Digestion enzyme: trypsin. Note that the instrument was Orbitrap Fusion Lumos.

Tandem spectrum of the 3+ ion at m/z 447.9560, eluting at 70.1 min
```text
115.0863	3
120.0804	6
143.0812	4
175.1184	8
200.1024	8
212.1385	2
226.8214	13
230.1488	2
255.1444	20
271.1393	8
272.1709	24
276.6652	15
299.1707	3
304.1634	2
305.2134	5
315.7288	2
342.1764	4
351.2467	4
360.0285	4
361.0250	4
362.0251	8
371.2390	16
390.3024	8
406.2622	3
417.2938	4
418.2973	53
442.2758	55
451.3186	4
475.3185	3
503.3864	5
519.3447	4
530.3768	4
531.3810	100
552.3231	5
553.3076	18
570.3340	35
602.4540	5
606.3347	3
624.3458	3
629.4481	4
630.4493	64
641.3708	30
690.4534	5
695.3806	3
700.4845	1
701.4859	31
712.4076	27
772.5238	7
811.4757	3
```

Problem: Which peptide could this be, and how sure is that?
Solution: (+304.21)-LLVAAQAVPR
How sure: 99%

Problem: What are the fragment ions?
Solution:
ion	m/z
y1	175.1184
y2	272.1709
y3	371.2390
y4	442.2758
y5	570.3340
y6	641.3708
y7	712.4076
y8	811.4757
b1	418.2973
b2	531.3810
b3	630.4493
b4	701.4859
b5	772.5238
y2-NH3	255.1444
y5-NH3	553.3076
y6-NH3	624.3458
y7-NH3	695.3806
a1	390.3024
a2	503.3864
a3	602.4540
internal-AA-CO	115.0863
internal-AA	143.0812
internal-AQ	200.1024
internal-AAQ	271.1393
internal-QAV	299.1707
internal-AAQA	342.1764
whole tag	305.2134

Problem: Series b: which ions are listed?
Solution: b1, b2, b3, b4 and b5.

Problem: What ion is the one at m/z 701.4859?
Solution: m/z 701.4859: b4, the first 4 residues (LLVA), charge 1+.

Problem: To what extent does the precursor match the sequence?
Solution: Referenced to the computed m/z of 447.9561, the error is -0.2 ppm.

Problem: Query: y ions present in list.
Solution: y1, y2, y3, y4, y5, y6, y7 and y8.